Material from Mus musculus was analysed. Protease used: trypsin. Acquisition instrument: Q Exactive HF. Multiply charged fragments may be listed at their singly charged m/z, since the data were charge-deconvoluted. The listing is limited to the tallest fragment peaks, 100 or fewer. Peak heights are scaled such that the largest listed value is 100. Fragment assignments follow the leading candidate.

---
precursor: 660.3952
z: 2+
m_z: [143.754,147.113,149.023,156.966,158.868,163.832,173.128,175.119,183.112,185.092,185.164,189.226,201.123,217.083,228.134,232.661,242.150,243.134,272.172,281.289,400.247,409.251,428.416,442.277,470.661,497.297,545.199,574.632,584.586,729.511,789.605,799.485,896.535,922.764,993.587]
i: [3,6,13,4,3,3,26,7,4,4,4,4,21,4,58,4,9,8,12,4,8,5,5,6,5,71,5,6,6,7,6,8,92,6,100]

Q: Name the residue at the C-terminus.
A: Arginine, R.

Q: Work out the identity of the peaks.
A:
y(1) +R	175.119
y(2) +P	272.172
y(4) +GL	442.277
y(7) +PFL	799.485
y(7)^2	400.247
y(8) +P	896.535
y(9) +P	993.587
y(9)^2	497.297
b(2) +IN	228.134

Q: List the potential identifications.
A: INVPPPFLGLPR
ID confidence: 99%

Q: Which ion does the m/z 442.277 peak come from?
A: m/z 442.277, ion y(4), the last 4 residues (GLPR), charge 1+.